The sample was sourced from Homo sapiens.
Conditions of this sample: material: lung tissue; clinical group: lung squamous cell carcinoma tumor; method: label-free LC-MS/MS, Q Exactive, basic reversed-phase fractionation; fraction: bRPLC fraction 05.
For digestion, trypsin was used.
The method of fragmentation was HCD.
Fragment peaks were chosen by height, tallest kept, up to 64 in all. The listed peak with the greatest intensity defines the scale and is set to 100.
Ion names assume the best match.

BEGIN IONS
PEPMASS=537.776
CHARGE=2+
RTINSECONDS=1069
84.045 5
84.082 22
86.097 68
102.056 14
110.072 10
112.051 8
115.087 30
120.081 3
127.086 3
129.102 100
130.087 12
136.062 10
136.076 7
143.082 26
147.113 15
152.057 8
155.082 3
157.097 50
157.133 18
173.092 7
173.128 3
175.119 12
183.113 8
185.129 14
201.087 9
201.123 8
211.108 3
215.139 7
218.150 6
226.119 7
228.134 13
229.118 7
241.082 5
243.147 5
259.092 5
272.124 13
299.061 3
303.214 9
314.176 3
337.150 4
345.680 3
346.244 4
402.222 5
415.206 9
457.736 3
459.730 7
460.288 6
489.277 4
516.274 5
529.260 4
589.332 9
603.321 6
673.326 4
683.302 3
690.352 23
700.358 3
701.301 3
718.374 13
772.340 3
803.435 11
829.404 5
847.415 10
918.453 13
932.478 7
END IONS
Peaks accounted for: y1 +K (147.11); y2 +A (218.15); y3 +K (346.24); y4 +N (460.29); y5 +E (589.33); y6 +E (718.37); y7 +E (847.42); y8 +A (918.45); y8^2 (459.73); b1 +[Carbamyl]-L (157.10); b2 +A (228.13); y1-NH3 (130.09); y2-NH3 (201.12); y6-H2O (700.36); y7-H2O (829.40); y7-H2O^2 (415.21); a1 (129.10); precursor-NH3^2 (529.26); internal-AE-CO (173.09); internal-AE (201.09); internal-EE-H2O (241.08); internal-NK (243.15); internal-EE (259.09); E-H2O immonium (84.05); K-NH3 immonium (84.08); L/I immonium (86.10); E immonium (102.06)
Likeliest peptide: [Carbamyl]-LAEEENKAK [confident]
Formula: C44H75N13O18
Calculated mass: 1073.5353 Da
Source protein: Peptidyl-prolyl cis-trans isomerase FKBP4 (FKBP4, Q02790)
Protein positions: 418-426
Protein's organism: Homo sapiens